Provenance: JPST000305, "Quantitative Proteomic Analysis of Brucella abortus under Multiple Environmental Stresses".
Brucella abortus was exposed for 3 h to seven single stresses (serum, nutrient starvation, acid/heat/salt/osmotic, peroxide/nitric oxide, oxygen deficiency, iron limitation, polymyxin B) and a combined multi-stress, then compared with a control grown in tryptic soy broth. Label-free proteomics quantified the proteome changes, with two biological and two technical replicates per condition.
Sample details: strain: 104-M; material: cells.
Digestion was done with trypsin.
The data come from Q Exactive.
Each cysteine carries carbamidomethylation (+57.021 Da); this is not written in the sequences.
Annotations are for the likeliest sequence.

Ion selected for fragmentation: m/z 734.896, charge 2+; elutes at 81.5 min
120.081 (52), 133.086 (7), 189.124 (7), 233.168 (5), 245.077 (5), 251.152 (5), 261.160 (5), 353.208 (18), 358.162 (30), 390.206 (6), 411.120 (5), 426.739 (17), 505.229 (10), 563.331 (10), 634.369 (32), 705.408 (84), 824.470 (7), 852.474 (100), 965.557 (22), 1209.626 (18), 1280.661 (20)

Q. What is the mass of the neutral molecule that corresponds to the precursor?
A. Neutral mass = 2 × (m/z − 1.00728) = 1467.777 Da.

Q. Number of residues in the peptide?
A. 14 residues.

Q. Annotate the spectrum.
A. 189.12: y2 +LG | 251.15: b2 +HL | 563.33: b5 +AQL | 634.37: b6 +A | 705.41: b7 +A | 353.21: b7++ | 852.47: b8 +F | 426.74: b8++ | 965.56: b9 +L | 1209.63: b11 +ED | 1280.66: b12 +A | 245.08: ED internal | 261.16: FL internal | 358.16: LED internal | 390.21: FLE internal | 505.23: FLED internal | 120.08: imm. F

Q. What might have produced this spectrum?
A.
1) HLAQLAAFLEDALG (prob. 99%)

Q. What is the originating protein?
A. 2-oxoglutarate dehydrogenase E1 component (sucA, Q57AX5), residues 991 to 1004.

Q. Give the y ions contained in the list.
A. y2.